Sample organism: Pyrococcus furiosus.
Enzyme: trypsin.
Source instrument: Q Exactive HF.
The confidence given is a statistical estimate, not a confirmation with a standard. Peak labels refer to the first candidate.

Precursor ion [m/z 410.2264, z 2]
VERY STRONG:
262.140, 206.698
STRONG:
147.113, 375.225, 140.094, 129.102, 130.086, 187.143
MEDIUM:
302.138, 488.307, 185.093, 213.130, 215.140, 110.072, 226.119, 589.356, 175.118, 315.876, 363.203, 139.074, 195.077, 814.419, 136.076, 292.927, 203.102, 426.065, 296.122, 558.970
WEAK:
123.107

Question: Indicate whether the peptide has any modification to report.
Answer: No, nothing to report.

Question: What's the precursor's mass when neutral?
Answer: Applying (m/z − 1.00728) × 2 yields 818.438 Da.

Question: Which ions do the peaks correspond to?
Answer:
- y1 +K, 147.113
- y2 +D, 262.140
- y3 +I, 375.225
- y4 +L, 488.307
- y5 +T, 589.356
- y1-H2O, 129.102
- y1-NH3, 130.086
- a2, 203.102
- TL-CO internal, 187.143
- TL internal, 215.140

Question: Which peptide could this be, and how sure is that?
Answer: ETTLIDK - secure, 99%

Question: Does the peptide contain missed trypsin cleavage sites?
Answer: No site was missed.

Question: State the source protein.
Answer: TldE-like protein (PFDSM3638_05400, A0A5C0XNI3), residues 291 to 297.

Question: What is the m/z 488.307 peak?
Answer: m/z 488.307 is y4: the last 4 residues (LIDK), charge 1+.

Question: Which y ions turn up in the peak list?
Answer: y1, y2, y3, y4 and y5.